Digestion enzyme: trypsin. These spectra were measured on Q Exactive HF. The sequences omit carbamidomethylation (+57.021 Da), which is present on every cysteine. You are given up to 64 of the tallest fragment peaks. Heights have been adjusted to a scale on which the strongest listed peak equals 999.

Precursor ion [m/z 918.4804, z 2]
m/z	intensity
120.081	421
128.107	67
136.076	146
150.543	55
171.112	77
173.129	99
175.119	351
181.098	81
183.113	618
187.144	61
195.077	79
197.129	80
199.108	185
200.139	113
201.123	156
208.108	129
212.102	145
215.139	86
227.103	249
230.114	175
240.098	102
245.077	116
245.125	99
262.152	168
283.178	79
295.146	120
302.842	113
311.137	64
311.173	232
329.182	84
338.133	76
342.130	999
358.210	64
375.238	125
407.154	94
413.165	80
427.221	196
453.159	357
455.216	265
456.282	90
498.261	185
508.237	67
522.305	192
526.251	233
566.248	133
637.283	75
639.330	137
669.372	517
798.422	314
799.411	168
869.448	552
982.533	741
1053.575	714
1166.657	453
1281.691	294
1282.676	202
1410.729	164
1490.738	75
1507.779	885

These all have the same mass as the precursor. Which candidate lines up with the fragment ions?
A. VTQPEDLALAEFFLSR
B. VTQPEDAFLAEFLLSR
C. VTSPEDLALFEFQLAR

VTQPEDLALAEFFLSR, listed as A. A count of matched b and y ions gives 15 for A, 9 for B and 2 for C.

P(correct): 99%
Matched peaks: y1 175.119, y2 262.152, y3 375.238, y4 522.305, y5 669.372, y6 798.422, y7 869.448, y8 982.533, y9 1053.575, y10 1166.657, y11 1281.691, y12 1410.729, y13 1507.779, b2 201.123, b3 329.182, y2-NH3 245.125, y3-NH3 358.210, y13-NH3 1490.738, b2-H2O 183.113, b3-H2O 311.173, a2 173.129, PE-CO internal 199.108, TQ-H2O internal 212.102, PE internal 227.103, TQ internal 230.114, ED internal 245.077, FF internal 295.146, PED internal 342.130, PEDL internal 455.216, PEDLA internal 526.251, Imm-F 120.081